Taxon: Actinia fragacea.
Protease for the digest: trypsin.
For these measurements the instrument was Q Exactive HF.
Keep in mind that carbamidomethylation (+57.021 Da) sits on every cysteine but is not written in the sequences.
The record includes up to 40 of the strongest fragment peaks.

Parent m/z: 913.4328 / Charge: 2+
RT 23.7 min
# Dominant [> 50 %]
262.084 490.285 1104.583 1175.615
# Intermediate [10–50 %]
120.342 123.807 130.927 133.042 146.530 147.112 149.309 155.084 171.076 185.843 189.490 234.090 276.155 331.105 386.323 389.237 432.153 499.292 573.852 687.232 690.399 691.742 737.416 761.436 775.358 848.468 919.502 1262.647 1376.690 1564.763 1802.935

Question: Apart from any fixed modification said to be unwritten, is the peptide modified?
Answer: Modifications to report: none.

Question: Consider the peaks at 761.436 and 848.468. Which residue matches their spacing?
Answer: The spacing of 87.032 matches serine (S), whose residue mass is 87.032.

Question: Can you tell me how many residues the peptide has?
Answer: The peptide has 18 residues.

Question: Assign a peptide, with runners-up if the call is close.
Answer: CTSTNSAGQASATVTIEK
Match probability: 99%

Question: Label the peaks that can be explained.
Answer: {"y1+": 147.112, "y2+": 276.155, "y3+": 389.237, "y4+": 490.285, "y6+": 690.399, "y7+": 761.436, "y8+": 848.468, "y9+": 919.502, "y11+": 1104.583, "y12+": 1175.615, "y13+": 1262.647, "y14+": 1376.690, "y16+": 1564.763, "b2+": 262.084, "b3-H2O+": 331.105, "b4-H2O+": 432.153, "a1+": 133.042, "a2+": 234.090}

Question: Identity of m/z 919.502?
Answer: Identity of m/z 919.502: y9+ - the last 9 residues (ASATVTIEK), charge 1+.

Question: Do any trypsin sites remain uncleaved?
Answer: Count: 0.